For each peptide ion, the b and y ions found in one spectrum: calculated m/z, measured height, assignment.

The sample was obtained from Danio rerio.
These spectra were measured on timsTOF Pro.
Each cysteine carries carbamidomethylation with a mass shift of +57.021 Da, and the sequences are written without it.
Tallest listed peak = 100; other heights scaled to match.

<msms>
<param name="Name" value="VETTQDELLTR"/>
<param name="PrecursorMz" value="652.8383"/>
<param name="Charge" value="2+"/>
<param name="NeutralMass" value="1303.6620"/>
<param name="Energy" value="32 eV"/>
<mz>229.118 330.166 389.251 502.335 559.272 631.377 746.404 803.342 874.463 916.426 975.511 1076.558 1205.601</mz>
<height>57 12 33 16 59 100 55 86 58 11 52 40 35</height>
<label>"b2" "b3" "y3" "y4" "b5" "y5" "y6" "b7" "y7" "b8" "y8" "y9" "y10"</label>
</msms>

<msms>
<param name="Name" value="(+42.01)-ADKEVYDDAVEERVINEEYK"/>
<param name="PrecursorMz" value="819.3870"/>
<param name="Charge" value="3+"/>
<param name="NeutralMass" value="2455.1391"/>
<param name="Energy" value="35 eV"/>
<mz>310.176 439.219 486.219 525.783 568.261 585.288 590.304 682.304 704.359 739.878 748.351 797.391 854.905 887.928 936.437 978.405 985.971 1009.471 1050.492 1073.992 1148.511 1172.053 1407.711</mz>
<height>100 80 70 78 23 52 75 52 80 58 38 15 82 97 45 37 67 17 15 70 17 72 32</height>
<label>"y2" "y3" "b4" "y8²⁺" "y4" "b5" "y9²⁺" "y5" "y11²⁺" "y12²⁺" "b6" "y13²⁺" "y14²⁺" "b15²⁺" "y15²⁺" "b8" "y16²⁺" "b17²⁺" "y17²⁺" "b18²⁺" "b10" "y19²⁺" "y11"</label>
</msms>

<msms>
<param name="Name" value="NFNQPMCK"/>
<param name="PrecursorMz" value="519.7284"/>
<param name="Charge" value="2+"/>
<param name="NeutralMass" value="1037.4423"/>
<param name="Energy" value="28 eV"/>
<mz>262.119 307.143 376.162 438.184 504.220 535.237 601.273 663.295 732.313 777.338 892.344 924.407</mz>
<height>21 39 18 43 9 100 8 23 11 12 4 14</height>
<label>"b2" "y2" "b3" "y3" "b4" "y4" "b5" "y5" "b6" "y6" "b7" "y7"</label>
</msms>

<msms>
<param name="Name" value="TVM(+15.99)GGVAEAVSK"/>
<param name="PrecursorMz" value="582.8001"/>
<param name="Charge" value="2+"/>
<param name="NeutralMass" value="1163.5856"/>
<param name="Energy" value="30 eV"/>
<mz>234.145 333.213 348.159 404.250 405.180 462.202 533.293 561.270 604.330 632.307 703.398 760.420 761.350 817.441 832.387 964.477</mz>
<height>46 61 60 50 79 31 42 55 56 10 35 43 21 100 20 50</height>
<label>"y2" "y3" "b3" "y4" "b4" "b5" "y5" "b6" "y6" "b7" "y7" "y8" "b8" "y9" "b9" "y10"</label>
</msms>

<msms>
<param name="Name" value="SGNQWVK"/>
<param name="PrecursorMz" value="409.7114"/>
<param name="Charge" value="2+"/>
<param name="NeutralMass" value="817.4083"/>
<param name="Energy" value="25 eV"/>
<mz>246.181 259.104 387.162 432.261 560.319 573.242 672.310 674.362 731.383</mz>
<height>70 59 24 100 70 49 59 98 33</height>
<label>"y2" "b3" "b4" "y3" "y4" "b5" "b6" "y5" "y6"</label>
</msms>

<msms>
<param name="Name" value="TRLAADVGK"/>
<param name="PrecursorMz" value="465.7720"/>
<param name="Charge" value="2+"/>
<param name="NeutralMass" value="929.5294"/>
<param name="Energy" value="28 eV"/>
<mz>204.134 258.156 303.203 371.240 418.230 442.277 489.267 513.314 560.304 628.341 673.388 727.410 784.431</mz>
<height>6 4 21 5 3 9 3 5 1 100 4 13 17</height>
<label>"y2" "b2" "y3" "b3" "y4" "b4" "y5" "b5" "y6" "b6" "y7" "b7" "b8"</label>
</msms>

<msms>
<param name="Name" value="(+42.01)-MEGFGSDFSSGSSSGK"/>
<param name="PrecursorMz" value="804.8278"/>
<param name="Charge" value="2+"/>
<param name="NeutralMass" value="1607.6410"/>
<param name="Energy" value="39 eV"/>
<mz>303.101 360.122 378.198 465.230 507.191 522.252 564.212 609.284 651.244 696.316 766.271 843.384 958.411 1000.372 1045.443 1102.465 1249.533 1306.555</mz>
<height>32 100 28 24 33 13 21 33 28 44 8 28 27 5 22 12 14 6</height>
<label>"b2" "b3" "y4" "y5" "b4" "y6" "b5" "y7" "b6" "y8" "b7" "y9" "y10" "b9" "y11" "y12" "y13" "y14"</label>
</msms>

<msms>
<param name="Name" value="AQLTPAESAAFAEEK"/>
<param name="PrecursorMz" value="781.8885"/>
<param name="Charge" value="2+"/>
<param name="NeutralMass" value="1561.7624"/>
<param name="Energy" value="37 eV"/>
<mz>276.155 313.187 405.198 414.235 476.235 582.325 623.304 694.341 711.367 765.378 869.436 981.452 1052.490 1149.542 1250.590</mz>
<height>36 67 15 96 72 69 47 100 31 25 17 41 28 32 32</height>
<label>"y2" "b3" "y3" "b4" "y4" "b6" "y5" "y6" "b7" "y7" "b9" "y9" "y10" "y11" "y12"</label>
</msms>

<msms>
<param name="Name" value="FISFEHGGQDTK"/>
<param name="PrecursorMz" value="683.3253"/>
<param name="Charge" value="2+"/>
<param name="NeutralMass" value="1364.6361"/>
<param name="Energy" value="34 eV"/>
<mz>248.160 261.160 348.192 363.187 491.246 495.260 548.267 605.289 624.303 742.348 761.362 818.383 871.390 1003.463 1018.459 1105.491 1118.490 1219.538</mz>
<height>66 6 55 58 6 29 50 53 26 88 34 14 100 15 39 34 8 43</height>
<label>"y2" "b2" "b3" "y3" "y4" "b4" "y5" "y6" "b5" "y7" "b6" "b7" "y8" "b9" "y9" "y10" "b10" "b11"</label>
</msms>

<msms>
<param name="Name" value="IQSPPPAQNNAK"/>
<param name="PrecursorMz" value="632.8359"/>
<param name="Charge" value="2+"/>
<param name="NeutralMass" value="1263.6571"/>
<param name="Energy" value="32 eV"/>
<mz>329.182 446.236 742.384 839.437 936.490 1023.522</mz>
<height>40 100 56 78 73 73</height>
<label>"b3" "y4" "y7" "y8" "y9" "y10"</label>
</msms>

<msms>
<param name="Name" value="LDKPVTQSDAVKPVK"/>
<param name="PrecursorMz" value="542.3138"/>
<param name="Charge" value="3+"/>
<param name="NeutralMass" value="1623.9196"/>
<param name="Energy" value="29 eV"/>
<mz>246.181 327.695 343.234 357.213 422.250 454.266 471.329 486.280 492.753 553.334 570.397 586.338 634.864 641.434 654.382 690.380 698.912 756.425 756.461 782.441 843.493 869.473 971.552 984.500 1072.600</mz>
<height>21 41 87 22 22 22 38 67 28 41 20 35 65 100 30 30 42 49 8 33 78 14 19 8 22</height>
<label>"y2" "b6²⁺" "y3" "b3" "y8²⁺" "b4" "y4" "y9²⁺" "b9²⁺" "b5" "y5" "y11²⁺" "y12²⁺" "y6" "b6" "b13²⁺" "y13²⁺" "y14²⁺" "y7" "b7" "y8" "b8" "y9" "b9" "y10"</label>
</msms>